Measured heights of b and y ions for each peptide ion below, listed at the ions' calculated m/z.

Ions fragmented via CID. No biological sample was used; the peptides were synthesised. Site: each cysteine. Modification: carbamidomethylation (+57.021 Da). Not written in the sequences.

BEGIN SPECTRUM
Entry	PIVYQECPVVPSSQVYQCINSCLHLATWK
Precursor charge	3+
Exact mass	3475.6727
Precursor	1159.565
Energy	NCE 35
mass/charge,Int.,Ion
434.240,30,y3
473.276,40,b4
505.277,40,y4
601.334,60,b5
618.361,40,y5
730.377,110,b6
751.866,10,y12++
755.420,40,y6
868.504,20,y7
890.408,180,b7
897.427,50,y14++
946.961,30,y15++
987.460,30,b8
1010.990,10,y16++
1028.535,30,y8
1054.506,40,y17++
1086.529,140,b9
1098.022,20,y18++
1115.567,60,y9
1146.549,870,y19++
1185.597,310,b10
1196.083,210,y20++
1229.609,100,y10
1245.617,30,y21++
1294.143,1000,y22++
1342.694,30,y11
1369.682,10,b12
1374.159,550,y23++
1430.167,210,b24++
1438.680,340,y24++
1486.709,50,b25++
1502.724,170,y12
1522.227,40,b26++
1572.751,20,b27++
1584.773,580,b14
1630.783,30,y13
1665.791,20,b28++
1683.841,10,b15
1793.846,30,y14
1846.904,10,b16
END SPECTRUM

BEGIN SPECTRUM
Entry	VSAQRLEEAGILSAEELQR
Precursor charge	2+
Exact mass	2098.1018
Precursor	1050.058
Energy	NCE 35
mass/charge,Int.,Ion
386.203,10,b4
416.262,190,y3
521.270,20,b10++
529.796,20,y9++
542.305,160,b5
545.304,310,y4
577.812,10,b11++
655.389,70,b6
658.346,10,y12++
674.347,60,y5
745.384,120,y6
779.410,10,y14++
784.431,460,b7
832.416,320,y7
842.431,20,b16++
857.460,100,y15++
913.474,660,b8
921.489,50,y16++
945.500,380,y8
957.008,120,y17++
984.511,170,b9
1000.524,50,y18++
1041.532,870,b10
1058.584,90,y9
1115.605,460,y10
1154.616,290,b11
1186.643,1000,y11
1267.700,360,b12
1315.685,720,y12
1354.733,130,b13
1425.770,110,b14
1444.728,290,y13
1554.812,450,b15
1557.812,410,y14
1683.855,380,b16
1796.939,100,b17
1924.997,220,b18
END SPECTRUM

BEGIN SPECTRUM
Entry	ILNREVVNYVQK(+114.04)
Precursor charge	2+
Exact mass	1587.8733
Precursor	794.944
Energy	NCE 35
mass/charge,Int.,Ion
261.156,250,y1
389.214,300,y2
469.775,30,b8++
488.283,280,y3
497.319,30,b4
551.306,40,b9++
600.840,20,b10++
626.362,60,b5
651.346,270,y4
664.870,20,b11++
681.860,70,y10++
725.430,360,b6
738.402,640,y11++
765.389,420,y5
824.499,640,b7
864.457,240,y6
938.542,350,b8
963.526,30,y7
1092.568,20,y8
1101.605,490,b9
1200.674,1000,b10
1248.670,10,y9
1328.732,620,b11
1362.712,10,y10
END SPECTRUM

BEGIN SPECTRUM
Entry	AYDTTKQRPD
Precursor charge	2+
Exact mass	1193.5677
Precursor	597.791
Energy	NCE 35
mass/charge,Int.,Ion
231.098,100,y2
235.108,70,b2
322.180,30,y5++
350.135,70,b3
372.704,50,y6++
387.199,180,y3
404.695,20,b7++
423.227,450,y7++
451.182,150,b4
480.741,720,y8++
482.746,480,b8++
515.257,570,y4
531.272,1000,b9++
552.230,290,b5
562.273,700,y9++
643.352,330,y5
680.325,80,b6
744.400,270,y6
808.384,200,b7
845.448,180,y7
960.474,310,y8
964.485,170,b8
END SPECTRUM

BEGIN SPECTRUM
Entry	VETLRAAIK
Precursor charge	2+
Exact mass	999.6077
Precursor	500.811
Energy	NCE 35
mass/charge,Int.,Ion
147.113,80,y1
201.639,170,y4++
229.118,150,b2
260.197,90,y2
330.166,30,b3
331.234,30,y3
335.698,10,b6++
371.216,60,b7++
386.756,610,y7++
402.271,60,y4
451.277,260,y8++
558.372,90,y5
599.351,80,b5
670.388,50,b6
671.456,120,y6
741.425,440,b7
772.504,580,y7
854.509,1000,b8
901.547,80,y8
END SPECTRUM

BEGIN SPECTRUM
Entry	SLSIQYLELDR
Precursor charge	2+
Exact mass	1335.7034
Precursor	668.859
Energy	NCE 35
mass/charge,Int.,Ion
201.123,60,b2
288.155,90,b3
290.146,130,y2
401.239,60,b4
403.230,250,y3
404.714,30,y6++
468.743,100,y7++
525.285,50,y8++
529.298,130,b5
532.273,600,y4
568.801,280,y9++
625.343,20,y10++
645.357,440,y5
692.361,110,b6
805.445,140,b7
808.420,870,y6
934.488,80,b8
936.479,1000,y7
1047.572,80,b9
1049.563,220,y8
1136.595,720,y9
1162.599,90,b10
END SPECTRUM

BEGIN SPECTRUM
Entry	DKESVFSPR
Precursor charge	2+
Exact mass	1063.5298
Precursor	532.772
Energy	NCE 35
mass/charge,Int.,Ion
175.119,30,y1
244.129,130,b2
272.172,70,y2
346.690,10,y6++
359.204,220,y3
373.172,260,b3
445.716,20,b8++
460.204,80,b4
475.259,540,y8++
506.272,630,y4
559.272,170,b5
605.341,250,y5
692.373,980,y6
706.341,100,b6
793.373,40,b7
821.415,1000,y7
890.425,10,b8
END SPECTRUM

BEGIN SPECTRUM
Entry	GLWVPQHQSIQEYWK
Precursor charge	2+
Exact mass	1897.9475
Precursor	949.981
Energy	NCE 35
mass/charge,Int.,Ion
333.192,50,y2
357.192,190,b3
456.261,90,b4
496.255,70,y3
553.313,10,b5
609.799,100,y9++
625.298,50,y4
673.828,10,y10++
681.372,20,b6
702.357,30,b12++
722.354,910,y11++
753.357,80,y5
771.889,300,y12++
783.889,50,b13++
818.431,70,b7
864.928,120,y13++
866.441,60,y6
876.928,70,b14++
921.470,10,y14++
953.473,30,y7
1033.521,20,b9
1081.531,100,y8
1146.605,70,b10
1218.590,140,y9
1274.664,60,b11
1346.649,30,y10
1403.707,90,b12
1443.702,1000,y11
1542.770,30,y12
1566.770,90,b13
1752.849,20,b14
END SPECTRUM

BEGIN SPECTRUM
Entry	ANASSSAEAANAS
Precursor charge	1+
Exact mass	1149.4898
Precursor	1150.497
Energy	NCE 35
mass/charge,Int.,Ion
562.247,10,y6
718.300,40,b8
720.316,20,y8
789.337,140,b9
807.348,40,y9
860.374,200,b10
894.380,30,y10
965.417,30,y11
974.417,180,b11
1045.454,1000,b12
1079.460,30,y12
END SPECTRUM

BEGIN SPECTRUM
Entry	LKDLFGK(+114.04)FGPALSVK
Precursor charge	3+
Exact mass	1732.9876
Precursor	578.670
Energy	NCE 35
mass/charge,Int.,Ion
242.186,60,b2
246.181,20,y2
259.171,10,y5++
307.697,30,y6++
333.213,30,y3
336.208,10,y7++
337.697,10,b6++
357.213,60,b3
409.742,30,y8++
446.297,40,y4
458.766,130,b7++
470.297,70,b4
517.334,80,y5
530.811,130,y9++
532.300,210,b8++
559.322,330,y10++
560.811,1000,b9++
609.338,10,b10++
614.387,140,y6
617.366,90,b5
632.856,150,y11++
644.856,30,b11++
671.409,270,y7
674.387,50,b6
689.398,160,y12++
701.398,40,b12++
744.914,80,b13++
746.912,330,y13++
794.448,60,b14++
810.959,150,y14++
818.477,180,y8
916.525,30,b7
1117.636,10,y10
1120.615,10,b9
END SPECTRUM